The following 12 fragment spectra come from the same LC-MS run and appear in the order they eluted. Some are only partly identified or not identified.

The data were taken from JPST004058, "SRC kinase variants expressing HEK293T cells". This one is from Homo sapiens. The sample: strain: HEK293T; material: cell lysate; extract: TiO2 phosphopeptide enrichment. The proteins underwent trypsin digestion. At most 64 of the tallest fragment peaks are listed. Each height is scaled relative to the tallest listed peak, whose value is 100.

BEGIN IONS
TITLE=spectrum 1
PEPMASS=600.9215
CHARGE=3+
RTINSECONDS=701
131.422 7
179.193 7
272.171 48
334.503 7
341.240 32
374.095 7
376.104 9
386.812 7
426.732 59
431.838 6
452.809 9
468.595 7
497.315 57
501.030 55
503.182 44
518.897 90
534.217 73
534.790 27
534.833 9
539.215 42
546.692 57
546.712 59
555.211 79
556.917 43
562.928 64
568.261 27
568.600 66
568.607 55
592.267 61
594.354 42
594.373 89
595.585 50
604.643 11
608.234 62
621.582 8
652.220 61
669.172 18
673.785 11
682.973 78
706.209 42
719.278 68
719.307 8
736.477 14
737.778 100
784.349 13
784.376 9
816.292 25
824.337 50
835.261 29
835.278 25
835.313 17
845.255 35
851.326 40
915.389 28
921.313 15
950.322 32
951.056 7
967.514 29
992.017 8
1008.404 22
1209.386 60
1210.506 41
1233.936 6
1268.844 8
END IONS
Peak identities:
272.17	y2 +PR
497.32	y4 +PK
594.37	y5 +P
426.73	y7 2+ +EE
539.22	b5
706.21	b6 +S[+79.9663]
835.26	b7 +E
608.23	b6-H3PO4
851.33	b8-H3PO4
555.21	b10-H3PO4 2+
568.26	precursor-H3PO4 3+
Top hit: HQASDS[+79.9663]ENEEPPKPR
Chance of being right: 85%
Close rivals: HQAS[+79.9663]DSENEEPPKPR (15%)
Positional isomers that this scan does not fully resolve.

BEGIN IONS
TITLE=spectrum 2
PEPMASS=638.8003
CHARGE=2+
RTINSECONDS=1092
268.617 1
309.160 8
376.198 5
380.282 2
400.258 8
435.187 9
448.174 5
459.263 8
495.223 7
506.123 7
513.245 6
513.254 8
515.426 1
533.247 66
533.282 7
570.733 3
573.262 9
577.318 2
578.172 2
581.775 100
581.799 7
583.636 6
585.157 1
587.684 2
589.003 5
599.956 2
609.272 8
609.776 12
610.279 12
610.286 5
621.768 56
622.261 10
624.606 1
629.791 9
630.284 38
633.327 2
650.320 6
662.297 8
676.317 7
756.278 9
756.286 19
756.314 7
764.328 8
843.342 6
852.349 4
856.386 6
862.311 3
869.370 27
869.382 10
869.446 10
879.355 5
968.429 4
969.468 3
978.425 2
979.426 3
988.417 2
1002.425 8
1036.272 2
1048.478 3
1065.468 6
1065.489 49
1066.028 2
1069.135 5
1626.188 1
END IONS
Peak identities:
376.20	y3 +NSR
513.25	y4 +H
756.29	y5 +Y[+79.9663]
869.37	y6 +L
435.19	y6 2+
968.43	y7 +V
1065.49	y8 +P
533.25	y8 2+
581.78	y9 2+ +P
309.16	b3 +NPP
764.33	b6 +VLY[+79.9663]
852.35	y6-NH3
1048.48	y8-NH3
573.26	y9-NH3 2+
629.79	precursor-H2O 2+
630.28	precursor-NH3 2+
Top hit: NPPVLY[+79.9663]HNSR
Chance of being right: 90%

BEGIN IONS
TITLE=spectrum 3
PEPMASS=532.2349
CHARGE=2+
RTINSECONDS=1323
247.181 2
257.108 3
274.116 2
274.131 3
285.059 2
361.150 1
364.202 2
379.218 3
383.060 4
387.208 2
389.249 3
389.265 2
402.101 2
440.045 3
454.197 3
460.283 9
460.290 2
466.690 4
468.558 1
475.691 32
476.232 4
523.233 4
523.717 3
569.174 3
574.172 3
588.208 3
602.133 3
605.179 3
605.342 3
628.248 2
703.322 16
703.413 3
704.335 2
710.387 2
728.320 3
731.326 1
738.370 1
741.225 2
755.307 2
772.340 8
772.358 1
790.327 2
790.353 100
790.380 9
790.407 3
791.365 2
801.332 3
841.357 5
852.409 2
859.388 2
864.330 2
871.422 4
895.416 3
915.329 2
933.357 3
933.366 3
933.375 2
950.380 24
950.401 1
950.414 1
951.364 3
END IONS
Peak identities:
389.25	y3 +TLR
460.29	y4 +A
703.32	y5 +Y[+79.9663]
790.35	y6 +S
950.38	y7 +C[+57.0215]
475.69	y7 2+
361.15	b3 +LC[+57.0215]S
772.34	y6-H2O
933.36	y7-NH3
466.69	y7-H2O 2+
523.23	precursor-H2O 2+
523.72	precursor-NH3 2+
Top hit: LC[+57.0215]SY[+79.9663]ATLR
Chance of being right: 99%

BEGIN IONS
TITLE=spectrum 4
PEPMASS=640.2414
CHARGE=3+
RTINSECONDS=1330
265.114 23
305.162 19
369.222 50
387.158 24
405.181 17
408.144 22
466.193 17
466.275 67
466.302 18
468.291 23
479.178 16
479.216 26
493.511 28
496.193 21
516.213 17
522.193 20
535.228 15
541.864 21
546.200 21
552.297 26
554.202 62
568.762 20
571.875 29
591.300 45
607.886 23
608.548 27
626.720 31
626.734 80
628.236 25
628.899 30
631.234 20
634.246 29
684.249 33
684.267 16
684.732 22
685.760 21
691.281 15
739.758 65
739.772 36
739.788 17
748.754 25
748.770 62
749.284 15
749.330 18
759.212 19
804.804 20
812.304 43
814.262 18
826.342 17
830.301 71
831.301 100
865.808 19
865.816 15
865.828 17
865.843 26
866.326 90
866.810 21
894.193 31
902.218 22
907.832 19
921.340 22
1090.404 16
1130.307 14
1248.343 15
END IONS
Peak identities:
369.22	y3 +PPR
466.28	y4 +P
626.73	y8 2+
684.25	y9 2+ +D
748.77	y10 2+ +E
830.30	y11 2+ +Y
865.82	y12 2+ +A
739.76	y10-H2O 2+
907.83	y13-NH3 2+
405.18	b4-H2O
634.25	precursor-H2O 3+
479.18	int(AYED)
Top hit: STAYEDY[+79.9663]Y[+79.9663]YHPPPR
Chance of being right: 45%
Close rivals: STAYEDYY[+79.9663]Y[+79.9663]HPPPR (40%); STAYEDY[+79.9663]YY[+79.9663]HPPPR (15%)
Positional isomers that this scan does not fully resolve.

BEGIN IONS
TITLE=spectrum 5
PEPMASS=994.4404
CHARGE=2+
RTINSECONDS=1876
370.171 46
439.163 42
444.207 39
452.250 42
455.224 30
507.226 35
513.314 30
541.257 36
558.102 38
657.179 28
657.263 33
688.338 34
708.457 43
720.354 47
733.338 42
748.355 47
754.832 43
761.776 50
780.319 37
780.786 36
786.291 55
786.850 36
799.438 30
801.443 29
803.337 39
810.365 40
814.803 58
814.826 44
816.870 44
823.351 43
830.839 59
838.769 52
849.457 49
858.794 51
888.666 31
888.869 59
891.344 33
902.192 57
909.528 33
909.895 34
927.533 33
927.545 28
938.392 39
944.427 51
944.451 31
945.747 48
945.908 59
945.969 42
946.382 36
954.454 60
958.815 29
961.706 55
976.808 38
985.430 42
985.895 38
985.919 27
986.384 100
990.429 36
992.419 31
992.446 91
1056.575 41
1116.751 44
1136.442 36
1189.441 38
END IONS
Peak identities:
799.44	y7
927.53	y8 +K
1056.58	y9 +E
1189.44	b9
909.53	y8-H2O
985.43	precursor-H2O 2+
985.92	precursor-NH3 2+
Top hit: GIY[+79.9663]AY[+79.9663]GFEKPSAIQQR
Chance of being right: 60%
Close rivals: something else (40%)

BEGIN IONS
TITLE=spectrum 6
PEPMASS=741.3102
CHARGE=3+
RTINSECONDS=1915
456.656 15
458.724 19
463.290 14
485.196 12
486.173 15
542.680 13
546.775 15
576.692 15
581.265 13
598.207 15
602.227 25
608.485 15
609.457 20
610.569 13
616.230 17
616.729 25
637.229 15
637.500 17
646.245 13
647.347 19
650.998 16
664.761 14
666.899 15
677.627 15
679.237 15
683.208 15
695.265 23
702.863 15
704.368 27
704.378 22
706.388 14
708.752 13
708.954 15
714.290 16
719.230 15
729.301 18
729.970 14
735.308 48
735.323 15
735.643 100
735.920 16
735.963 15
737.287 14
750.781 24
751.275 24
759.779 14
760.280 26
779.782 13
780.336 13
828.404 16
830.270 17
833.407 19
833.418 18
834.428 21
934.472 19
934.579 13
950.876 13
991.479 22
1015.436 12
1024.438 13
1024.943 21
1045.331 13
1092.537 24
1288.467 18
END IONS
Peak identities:
647.35	y5
704.37	y6 +G
833.42	y7 +E
934.47	y8 +T
991.48	y9 +G
1092.54	y10 +T
546.78	y10 2+
1024.44	y17 2+
830.27	b7
616.23	b10 2+ +WNT
1288.47	b11 +G
695.27	b12 2+ +T
759.78	b13 2+ +E
458.72	y8-H2O 2+
1015.44	y17-H2O 2+
750.78	b13-H2O 2+
751.28	b13-NH3 2+
779.78	b14-NH3 2+
950.88	b17-H2O 2+
735.31	precursor-H2O 3+
735.64	precursor-NH3 3+
616.73	b10 2+ 13C
760.28	b13 2+ 13C
1024.94	y17 2+ 13C
Top hit: SSSSY[+79.9663]HTWNTGTEGPFVER
Chance of being right: 80%
Close rivals: something else (20%)

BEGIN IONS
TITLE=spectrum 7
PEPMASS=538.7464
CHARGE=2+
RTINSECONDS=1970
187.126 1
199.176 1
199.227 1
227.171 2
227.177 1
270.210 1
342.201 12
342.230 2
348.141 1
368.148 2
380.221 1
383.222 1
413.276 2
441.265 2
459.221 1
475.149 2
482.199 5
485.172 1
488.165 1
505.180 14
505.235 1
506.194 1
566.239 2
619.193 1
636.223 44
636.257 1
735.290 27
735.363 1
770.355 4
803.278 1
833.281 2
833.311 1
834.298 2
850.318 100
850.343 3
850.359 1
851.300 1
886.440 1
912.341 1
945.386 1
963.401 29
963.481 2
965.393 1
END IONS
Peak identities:
505.18	y3 +Y[+79.9663]SR
636.22	y4 +M
735.29	y5 +V
368.15	y5 2+
850.32	y6 +D
963.40	y7 +L
482.20	y7 2+
227.18	b2 +IL
342.20	b3 +D
441.27	b4 +V
619.19	y4-NH3
833.28	y6-NH3
945.39	y7-H2O
413.28	a4
Top hit: ILDVMY[+79.9663]SR
Chance of being right: 99%

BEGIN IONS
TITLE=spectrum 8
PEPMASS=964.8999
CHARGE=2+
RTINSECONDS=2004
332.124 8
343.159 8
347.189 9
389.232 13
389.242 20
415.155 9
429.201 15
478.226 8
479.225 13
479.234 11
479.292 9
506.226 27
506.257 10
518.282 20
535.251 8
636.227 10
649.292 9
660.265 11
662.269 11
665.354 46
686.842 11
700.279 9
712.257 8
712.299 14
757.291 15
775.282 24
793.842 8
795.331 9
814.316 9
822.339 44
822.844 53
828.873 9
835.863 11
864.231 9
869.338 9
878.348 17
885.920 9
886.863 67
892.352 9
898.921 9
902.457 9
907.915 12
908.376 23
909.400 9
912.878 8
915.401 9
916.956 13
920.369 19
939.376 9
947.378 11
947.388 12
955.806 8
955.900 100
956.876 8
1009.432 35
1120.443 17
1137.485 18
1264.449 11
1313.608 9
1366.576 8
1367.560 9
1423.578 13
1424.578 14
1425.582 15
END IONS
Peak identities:
389.24	y3 +EIK
518.28	y4 +E
665.35	y5 +F
908.38	y6 +Y[+79.9663]
1009.43	y7 +T
1137.49	y8 +Q
1366.58	y10 +ND
1423.58	y11 +G
712.30	y11 2+
822.34	y13 2+ +GY
886.86	y14 2+ +E
343.16	b4
506.23	b5 +Y
920.37	b9
1264.45	b11 +TY[+79.9663]
1120.44	y8-NH3
878.35	y14-NH3 2+
660.27	b7-NH3
775.28	b8-NH3
955.90	precursor-H2O 2+
415.16	int(GNDQ)
822.84	y13 2+ 13C
1424.58	y11 13C
1425.58	y11 13C2
Top hit: GVEGYGNDQTY[+79.9663]FEEIK
Chance of being right: 99%

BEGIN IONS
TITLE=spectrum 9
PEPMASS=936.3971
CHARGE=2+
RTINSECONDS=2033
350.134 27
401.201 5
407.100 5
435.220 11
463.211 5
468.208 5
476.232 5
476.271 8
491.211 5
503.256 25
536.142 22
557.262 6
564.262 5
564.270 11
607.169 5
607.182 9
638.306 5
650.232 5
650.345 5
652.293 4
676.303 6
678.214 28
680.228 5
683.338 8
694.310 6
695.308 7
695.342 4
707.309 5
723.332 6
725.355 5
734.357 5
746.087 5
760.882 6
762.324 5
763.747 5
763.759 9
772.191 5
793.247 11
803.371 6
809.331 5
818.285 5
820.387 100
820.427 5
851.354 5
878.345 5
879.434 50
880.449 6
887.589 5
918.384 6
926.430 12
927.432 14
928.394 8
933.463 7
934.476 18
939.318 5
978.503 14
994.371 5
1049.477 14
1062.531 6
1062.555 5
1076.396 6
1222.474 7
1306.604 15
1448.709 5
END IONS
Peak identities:
503.26	y4
879.43	y7 +TQF
978.50	y8 +V
407.10	b2 +Y[+79.9663]Y
536.14	b3 +E
607.18	b4 +A
678.21	b5 +A
793.25	b6 +D
1222.47	b10
1062.53	y9-NH3
1076.40	b9-H2O
Top hit: Y[+79.9663]YEAADTVTQFDNVR
Chance of being right: 55%
Close rivals: YY[+79.9663]EAADTVTQFDNVR (40%)
Positional isomers that this scan does not fully resolve.
Probably co-isolated: YADLTEDQLPSC[+57.0215]ESLK [z=2] - b3 350.13, y4 476.27, b5 564.27, y6 723.33, y7 820.39, b9 1049.48

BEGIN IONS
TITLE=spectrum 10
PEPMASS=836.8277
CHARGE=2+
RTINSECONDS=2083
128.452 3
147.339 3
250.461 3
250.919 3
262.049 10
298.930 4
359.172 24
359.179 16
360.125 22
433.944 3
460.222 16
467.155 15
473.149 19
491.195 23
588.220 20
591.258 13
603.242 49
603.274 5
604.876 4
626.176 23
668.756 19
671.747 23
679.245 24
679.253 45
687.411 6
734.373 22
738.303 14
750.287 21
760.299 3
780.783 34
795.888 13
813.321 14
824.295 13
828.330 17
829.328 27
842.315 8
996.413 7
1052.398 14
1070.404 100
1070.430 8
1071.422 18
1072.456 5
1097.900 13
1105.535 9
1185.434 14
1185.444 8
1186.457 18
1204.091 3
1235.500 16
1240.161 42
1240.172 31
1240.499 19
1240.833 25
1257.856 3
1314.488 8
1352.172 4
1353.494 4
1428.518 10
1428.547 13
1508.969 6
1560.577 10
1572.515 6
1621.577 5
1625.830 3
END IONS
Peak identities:
679.25	y5
842.32	y6 +Y
1070.40	y8 +PM
1185.43	y9 +D
1314.49	y10 +E
1428.52	y11 +N
359.17	b3 +LMN
603.24	b5 +ED
824.30	y6-H2O
1052.40	y8-H2O
813.32	b7-H2O
Top hit: LMNEDPMYSMY[+79.9663]AK
Chance of being right: 98%

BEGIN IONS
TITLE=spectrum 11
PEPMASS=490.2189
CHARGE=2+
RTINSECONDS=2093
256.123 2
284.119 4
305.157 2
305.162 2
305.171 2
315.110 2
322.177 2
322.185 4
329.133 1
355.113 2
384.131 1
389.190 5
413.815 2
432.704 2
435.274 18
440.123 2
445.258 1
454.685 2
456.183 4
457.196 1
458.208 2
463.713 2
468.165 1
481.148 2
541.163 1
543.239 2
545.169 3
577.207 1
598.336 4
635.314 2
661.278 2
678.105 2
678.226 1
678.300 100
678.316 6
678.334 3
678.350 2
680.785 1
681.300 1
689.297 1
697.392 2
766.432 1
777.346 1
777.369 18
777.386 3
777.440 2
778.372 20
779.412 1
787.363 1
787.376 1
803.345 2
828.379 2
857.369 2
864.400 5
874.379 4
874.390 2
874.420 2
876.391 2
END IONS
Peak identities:
322.19	y2 +FR
435.27	y3 +I
678.30	y4 +Y[+79.9663]
777.37	y5 +V
389.19	y5 2+
864.40	y6 +S
432.70	y6 2+
545.17	b4
305.16	y2-NH3
661.28	y4-NH3
284.12	b3-H2O
Top hit: DSVY[+79.9663]IFR
Chance of being right: 99%

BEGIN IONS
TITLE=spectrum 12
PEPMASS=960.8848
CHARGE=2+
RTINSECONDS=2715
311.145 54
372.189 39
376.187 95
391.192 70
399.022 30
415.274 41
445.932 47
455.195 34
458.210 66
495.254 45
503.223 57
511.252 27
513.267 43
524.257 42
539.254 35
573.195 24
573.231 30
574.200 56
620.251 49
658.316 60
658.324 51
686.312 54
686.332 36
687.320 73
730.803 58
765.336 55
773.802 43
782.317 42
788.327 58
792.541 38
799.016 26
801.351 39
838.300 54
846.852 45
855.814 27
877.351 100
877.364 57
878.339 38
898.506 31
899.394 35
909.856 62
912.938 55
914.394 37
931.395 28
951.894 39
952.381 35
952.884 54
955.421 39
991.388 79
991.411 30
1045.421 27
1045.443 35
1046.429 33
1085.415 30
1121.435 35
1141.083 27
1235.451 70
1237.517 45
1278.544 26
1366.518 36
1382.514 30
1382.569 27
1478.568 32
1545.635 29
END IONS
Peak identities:
877.35	y6
991.39	y7 +N
1235.45	y9 +DE
1382.51	y10 +F
376.19	b3 +IDF
539.25	b4 +Y
686.31	b5 +F
801.35	b6 +D
372.19	y3-H2O
1366.52	b10-H2O
511.25	a4
658.32	a5
951.89	precursor-H2O 2+
952.38	precursor-NH3 2+
458.21	int(FYF)
573.23	int(DFYF)
952.88	precursor-NH3 2+ 13C
Top hit: IDFYFDENPY[+79.9663]FENK
Chance of being right: 90%